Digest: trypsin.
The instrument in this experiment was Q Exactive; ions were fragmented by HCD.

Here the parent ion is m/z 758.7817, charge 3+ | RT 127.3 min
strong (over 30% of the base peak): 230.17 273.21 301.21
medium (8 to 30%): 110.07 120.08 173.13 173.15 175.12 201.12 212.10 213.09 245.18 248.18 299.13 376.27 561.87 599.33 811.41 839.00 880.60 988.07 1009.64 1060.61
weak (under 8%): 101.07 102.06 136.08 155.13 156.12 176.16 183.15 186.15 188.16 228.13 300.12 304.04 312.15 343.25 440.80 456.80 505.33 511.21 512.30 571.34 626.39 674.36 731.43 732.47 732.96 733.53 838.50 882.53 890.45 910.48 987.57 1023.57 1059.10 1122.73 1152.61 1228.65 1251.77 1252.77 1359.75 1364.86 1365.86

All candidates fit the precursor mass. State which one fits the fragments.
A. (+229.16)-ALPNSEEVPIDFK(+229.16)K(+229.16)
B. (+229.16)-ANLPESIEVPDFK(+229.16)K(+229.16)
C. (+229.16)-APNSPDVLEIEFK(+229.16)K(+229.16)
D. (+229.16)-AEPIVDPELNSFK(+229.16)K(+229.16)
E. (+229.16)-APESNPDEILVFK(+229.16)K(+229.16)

The answer is C, (+229.16)-APNSPDVLEIEFK(+229.16)K(+229.16). Looking at matched b and y ions, we get 6 for A, 6 for B, 21 for C, 6 for D and 6 for E.

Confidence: 99%
Peak assignments: y1 376.27, y2 733.53, y3 880.60, y3²⁺ 440.80, y4 1009.64, y4²⁺ 505.33, y5 1122.73, y5²⁺ 561.87, y6 1251.77, y6²⁺ 626.39, y7 1364.86, y8²⁺ 732.47, y10²⁺ 838.50, y13²⁺ 987.57, b1 301.21, b3 512.30, b4 599.33, b6 811.41, b7 910.48, b8 1023.57, b9 1152.61, a1 273.21, a4 571.34, internal PNS 299.13, internal SPD 300.12, internal PDV 312.15, internal PNSPD 511.21, Imm-E 102.06, Imm-F 120.08, tag ion 230.17, y8²⁺ isotope 732.96, y6 isotope 1252.77, y7 isotope 1365.86